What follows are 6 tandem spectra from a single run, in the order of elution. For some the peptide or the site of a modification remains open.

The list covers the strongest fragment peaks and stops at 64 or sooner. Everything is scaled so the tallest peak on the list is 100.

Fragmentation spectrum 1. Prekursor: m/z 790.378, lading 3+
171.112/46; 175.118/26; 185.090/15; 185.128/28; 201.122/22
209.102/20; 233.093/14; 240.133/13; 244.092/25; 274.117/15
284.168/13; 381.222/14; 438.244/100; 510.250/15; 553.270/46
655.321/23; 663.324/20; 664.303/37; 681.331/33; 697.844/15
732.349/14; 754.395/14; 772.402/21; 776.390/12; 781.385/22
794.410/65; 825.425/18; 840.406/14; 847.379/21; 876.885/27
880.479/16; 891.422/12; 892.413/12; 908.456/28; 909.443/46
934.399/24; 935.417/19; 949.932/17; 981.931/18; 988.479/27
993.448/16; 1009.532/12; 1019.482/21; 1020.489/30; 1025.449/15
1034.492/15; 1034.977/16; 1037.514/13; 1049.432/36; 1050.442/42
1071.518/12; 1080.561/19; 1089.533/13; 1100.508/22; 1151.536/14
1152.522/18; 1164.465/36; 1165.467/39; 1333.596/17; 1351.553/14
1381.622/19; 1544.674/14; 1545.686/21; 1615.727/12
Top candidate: GLMTTIHAYTQ[Deamidated]DQNLQDGPHK
Probability correct: 0.80
Alternatives: GLMTTIHAYTQDQ[Deamidated]NLQDGPHK (0.10); GLMTTIHAYTQDQN[Deamidated]LQDGPHK (0.05)
Annotation for the leading candidate: y2+ 284.168; y3+ 381.222; y4+ 438.244; y5+ 553.270; y6+ 681.331; y7+ 794.410; y8+ 908.456; y10+ 1151.536; y12+ 1381.622; y13+ 1544.674; y14+ 1615.727; y15++ 876.885; y18++ 1034.492; b2+ 171.112; b7+ 754.395; b8+ 825.425; b9+ 988.479; b10+ 1089.533; b12+ 1333.596; y6-H2O+ 663.324; y6-NH3+ 664.303; y7-H2O+ 776.390; y8-NH3+ 891.422; y9-NH3+ 1019.482; y9-NH3++ 510.250; b10-H2O+ 1071.518; b19-NH3++ 1034.977; HA internal 209.102; MT internal 233.093; DQ internal 244.092; y13+ 13C 1545.686

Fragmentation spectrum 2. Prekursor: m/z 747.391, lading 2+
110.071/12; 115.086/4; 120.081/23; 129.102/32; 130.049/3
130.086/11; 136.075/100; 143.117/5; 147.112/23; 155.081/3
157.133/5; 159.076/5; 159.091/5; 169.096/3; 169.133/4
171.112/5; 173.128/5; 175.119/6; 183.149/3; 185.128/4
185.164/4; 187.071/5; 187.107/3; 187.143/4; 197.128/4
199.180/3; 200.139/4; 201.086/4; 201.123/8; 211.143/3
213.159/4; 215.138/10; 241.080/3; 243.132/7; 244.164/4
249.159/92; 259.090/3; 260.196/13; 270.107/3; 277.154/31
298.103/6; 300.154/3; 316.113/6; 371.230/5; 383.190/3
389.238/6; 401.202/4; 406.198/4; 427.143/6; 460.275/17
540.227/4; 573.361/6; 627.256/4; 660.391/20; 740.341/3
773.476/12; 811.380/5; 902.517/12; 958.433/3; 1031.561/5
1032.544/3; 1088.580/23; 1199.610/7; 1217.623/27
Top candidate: no peptide assigned

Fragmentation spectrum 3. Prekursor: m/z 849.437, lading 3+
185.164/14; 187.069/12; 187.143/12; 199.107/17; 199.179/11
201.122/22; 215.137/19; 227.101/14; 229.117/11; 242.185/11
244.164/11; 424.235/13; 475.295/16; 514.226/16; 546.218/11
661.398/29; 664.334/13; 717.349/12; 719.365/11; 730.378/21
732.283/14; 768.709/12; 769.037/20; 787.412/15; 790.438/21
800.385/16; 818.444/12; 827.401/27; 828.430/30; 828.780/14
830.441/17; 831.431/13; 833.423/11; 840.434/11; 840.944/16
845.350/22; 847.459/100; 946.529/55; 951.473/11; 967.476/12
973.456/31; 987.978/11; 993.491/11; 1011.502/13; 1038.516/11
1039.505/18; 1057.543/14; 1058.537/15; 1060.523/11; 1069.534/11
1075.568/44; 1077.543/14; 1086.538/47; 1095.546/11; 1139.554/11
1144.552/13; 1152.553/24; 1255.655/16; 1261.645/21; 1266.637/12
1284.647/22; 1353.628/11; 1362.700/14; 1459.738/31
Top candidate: KLPEGFDAN[Deamidated]LPTWEVGESVATRK as its M+1 isotope
Probability correct: 0.90
Alternatives: none
Bonds covered: 12 of 22
Annotation: y4+ 475.295; y6+ 661.398; y7+ 790.438; y8+ 847.459; y8++ 424.235; y9+ 946.529; y10+ 1075.568; y11+ 1261.645; y12+ 1362.700; y13+ 1459.738; y13++ 730.378; y19++ 1039.505; y21++ 1152.553; y21+++ 768.709; b2+ 242.185; b9+ 973.456; b10+ 1086.538; b12+ 1284.647; b14++ 800.385; y8-NH3+ 830.441; y10-NH3+ 1058.537; b12-H2O+ 1266.637; EG internal 187.069; PT internal 199.107; N[Deamidated]L-CO internal 201.122; PE internal 227.101; N[Deamidated]L internal 229.117; PTWE internal 514.226; PEGFD internal 546.218; y21+++ 13C 769.037

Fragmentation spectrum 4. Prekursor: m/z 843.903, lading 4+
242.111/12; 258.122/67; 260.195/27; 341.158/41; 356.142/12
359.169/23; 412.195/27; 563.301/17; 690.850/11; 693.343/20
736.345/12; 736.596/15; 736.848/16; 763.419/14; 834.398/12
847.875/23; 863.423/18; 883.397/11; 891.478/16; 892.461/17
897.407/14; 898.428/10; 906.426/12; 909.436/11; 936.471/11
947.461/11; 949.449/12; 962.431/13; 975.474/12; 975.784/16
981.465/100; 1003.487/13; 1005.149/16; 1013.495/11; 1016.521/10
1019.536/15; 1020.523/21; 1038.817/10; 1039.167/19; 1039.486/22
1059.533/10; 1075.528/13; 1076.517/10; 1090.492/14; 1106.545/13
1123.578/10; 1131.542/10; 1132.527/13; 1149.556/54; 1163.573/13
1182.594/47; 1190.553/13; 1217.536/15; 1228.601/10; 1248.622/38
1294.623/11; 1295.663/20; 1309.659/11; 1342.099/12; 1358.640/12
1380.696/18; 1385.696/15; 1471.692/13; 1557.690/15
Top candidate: AWTAPEEMMLWRGSPGWHVEQETVSSELK as its M+1 isotope
Probability correct: 0.99
Alternatives: none
Bonds covered: 16 of 28 | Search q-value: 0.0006
Annotation: y2+ 260.195; y5+ 563.301; y7+ 763.419; y8+ 892.461; y9+ 1020.523; y10+ 1149.556; y11+ 1248.622; y12+ 1385.696; y12++ 693.343; y15++ 863.423; y18++ 1013.495; y19++ 1106.545; y21++ 1228.601; y23++ 1358.640; y25++ 1471.692; y25+++ 981.465; y26+++ 1005.149; y27+++ 1038.817; b2+ 258.122; b3+ 359.169; y9-NH3+ 1003.487; y10-H2O+ 1131.542; y10-NH3+ 1132.527; y16-NH3++ 898.428; b3-H2O+ 341.158; b4-H2O+ 412.195; GSP internal 242.111; PEE internal 356.142

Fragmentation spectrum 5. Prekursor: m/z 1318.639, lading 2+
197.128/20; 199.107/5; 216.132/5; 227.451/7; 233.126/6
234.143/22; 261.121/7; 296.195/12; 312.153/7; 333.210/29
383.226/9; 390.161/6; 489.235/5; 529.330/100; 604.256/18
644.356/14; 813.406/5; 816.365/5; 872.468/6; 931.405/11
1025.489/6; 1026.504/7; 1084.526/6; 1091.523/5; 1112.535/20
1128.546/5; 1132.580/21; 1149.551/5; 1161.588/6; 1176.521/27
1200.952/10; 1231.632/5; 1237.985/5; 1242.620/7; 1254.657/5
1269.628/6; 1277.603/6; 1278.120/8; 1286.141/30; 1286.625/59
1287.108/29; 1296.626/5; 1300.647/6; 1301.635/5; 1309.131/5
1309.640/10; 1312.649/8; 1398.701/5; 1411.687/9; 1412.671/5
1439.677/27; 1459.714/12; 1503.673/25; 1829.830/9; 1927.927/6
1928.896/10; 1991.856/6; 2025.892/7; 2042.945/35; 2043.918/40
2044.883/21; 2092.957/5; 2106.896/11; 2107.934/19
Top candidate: NFLRMM[Oxidation]FGYPTEPYEVDPVVSK as its M+1 isotope
Probability correct: 0.55
Alternatives: NFLRM[Oxidation]MFGYPTEPYEVDPVVSK as its M+1 isotope (0.35)
Annotation for the leading candidate: y2+ 234.143; y3+ 333.210; y5+ 529.330; y6+ 644.356; y8+ 872.468; y10+ 1132.580; y13+ 1459.714; b9+ 1176.521; b12+ 1503.673; b17+ 2106.896; y2-H2O+ 216.132; PVV internal 296.195; VDP internal 312.153; PVVS internal 383.226; EPY internal 390.161; PYEVD internal 604.256

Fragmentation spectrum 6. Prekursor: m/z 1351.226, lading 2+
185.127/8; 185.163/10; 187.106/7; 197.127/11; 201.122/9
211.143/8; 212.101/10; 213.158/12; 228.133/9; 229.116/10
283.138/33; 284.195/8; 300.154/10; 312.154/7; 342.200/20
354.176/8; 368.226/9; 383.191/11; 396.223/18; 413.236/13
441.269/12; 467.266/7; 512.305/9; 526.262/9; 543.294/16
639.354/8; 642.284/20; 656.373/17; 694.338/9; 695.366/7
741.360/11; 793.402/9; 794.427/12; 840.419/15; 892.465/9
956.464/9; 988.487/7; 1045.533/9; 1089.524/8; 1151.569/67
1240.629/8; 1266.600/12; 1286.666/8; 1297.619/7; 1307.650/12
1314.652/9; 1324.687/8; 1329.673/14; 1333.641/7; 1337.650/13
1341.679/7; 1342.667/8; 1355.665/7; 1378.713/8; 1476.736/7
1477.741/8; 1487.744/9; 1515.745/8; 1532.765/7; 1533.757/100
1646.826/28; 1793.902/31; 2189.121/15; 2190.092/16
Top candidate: LVEVAPNAIFLPVAN[Deamidated]PVDVVTYC[Carbamidomethyl]AK as its M+1 isotope
Probability correct: 0.90
Alternatives: none
Bonds covered: 14 of 24
Annotation: y5+ 642.284; y6+ 741.360; y7+ 840.419; y10+ 1151.569; y11+ 1266.600; y12+ 1337.650; y14+ 1533.757; y15+ 1646.826; y16+ 1793.902; y20+ 2189.121; b2+ 213.158; b3+ 342.200; b4+ 441.269; b5+ 512.305; b8+ 794.427; y2-NH3+ 201.122; y14-H2O+ 1515.745; a2+ 185.163; AI internal 185.127; PV internal 197.127; LP internal 211.143; PN internal 212.101; VE internal 229.116; APN internal 283.138; EVA internal 300.154; N[Deamidated]PV internal 312.154; APNA internal 354.176; PVAN[Deamidated] internal 383.191; PNAI internal 396.223; VDVV internal 413.236; PNAIFL internal 656.373

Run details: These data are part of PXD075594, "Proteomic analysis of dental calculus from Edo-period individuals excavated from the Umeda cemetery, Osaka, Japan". Palaeoproteomic analysis of dental calculus from premodern commoners buried in an urban cemetery, used to identify dietary proteins and assess the accessibility of food items. Calculus from each individual was extracted separately, and EDTA and pellet fractions were analysed by LC-MS/MS alongside bone collagen stable isotope analysis. The sample: organism: Homo sapiens; material: dental calculus (archaeological). Digestion protease: trypsin. Spectra from Q Exactive Plus, fragmentation method HCD.